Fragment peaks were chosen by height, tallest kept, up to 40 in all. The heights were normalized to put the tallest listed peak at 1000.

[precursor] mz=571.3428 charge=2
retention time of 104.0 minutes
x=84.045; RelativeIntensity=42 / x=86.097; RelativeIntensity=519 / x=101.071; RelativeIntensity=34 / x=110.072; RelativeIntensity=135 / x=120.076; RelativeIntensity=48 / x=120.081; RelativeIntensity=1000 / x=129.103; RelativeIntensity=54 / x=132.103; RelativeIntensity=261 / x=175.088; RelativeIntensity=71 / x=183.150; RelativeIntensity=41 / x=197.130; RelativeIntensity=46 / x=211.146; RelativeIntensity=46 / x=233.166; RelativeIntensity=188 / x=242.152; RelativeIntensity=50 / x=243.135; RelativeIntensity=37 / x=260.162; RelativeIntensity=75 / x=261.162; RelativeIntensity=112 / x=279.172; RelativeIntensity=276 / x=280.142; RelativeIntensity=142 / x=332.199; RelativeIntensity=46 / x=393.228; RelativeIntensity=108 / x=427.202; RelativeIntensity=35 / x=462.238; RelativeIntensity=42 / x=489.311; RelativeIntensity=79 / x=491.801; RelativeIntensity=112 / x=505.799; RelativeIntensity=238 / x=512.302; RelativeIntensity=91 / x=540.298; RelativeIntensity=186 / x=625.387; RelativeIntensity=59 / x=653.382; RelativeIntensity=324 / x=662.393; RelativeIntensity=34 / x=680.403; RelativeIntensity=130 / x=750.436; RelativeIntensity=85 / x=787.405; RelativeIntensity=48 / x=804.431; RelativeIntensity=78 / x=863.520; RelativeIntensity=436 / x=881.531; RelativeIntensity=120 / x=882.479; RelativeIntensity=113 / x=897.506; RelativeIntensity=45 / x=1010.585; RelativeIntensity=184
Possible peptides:
1. FLAAHIPLFL 99%
Calculated mass: 1140.6696 Da
Mass error: +1.3 ppm
Matched intensity: 81%
Bonds covered: 7 of 9
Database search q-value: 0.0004
Protein's organism: Homo sapiens
Precursor neutral mass: 1140.671 Da
Annotated peaks:
86.097: L/I immonium
110.072: H immonium
120.081: F immonium
132.103: y1
183.150: internal-IP-CO
211.146: internal-IP
233.166: a2
261.162: b2
279.172: y2
280.142: internal-AAH
332.199: b3
393.228: internal-LAAH
489.311: y4
505.799: b9++
512.302: a5
540.298: b5
625.387: a6
653.382: b6
750.436: b7
863.520: b8
881.531: y8
1010.585: b9

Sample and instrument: The sample under study is from Homo sapiens. Conditions of this sample: run type: fraction series; strain: SK-N-MC expressing HLA-A*02:01; material: cells; health: Ewing sarcoma; treatment: interferon gamma; dose: 100 IU/mL; time: 24 h; extract: HLA class I peptides (bb7.2 immunoprecipitation); fraction: 1. The experiment did not involve protease digestion of the sample. Spectra were acquired by HCD fragmentation; the instrument was Orbitrap Fusion.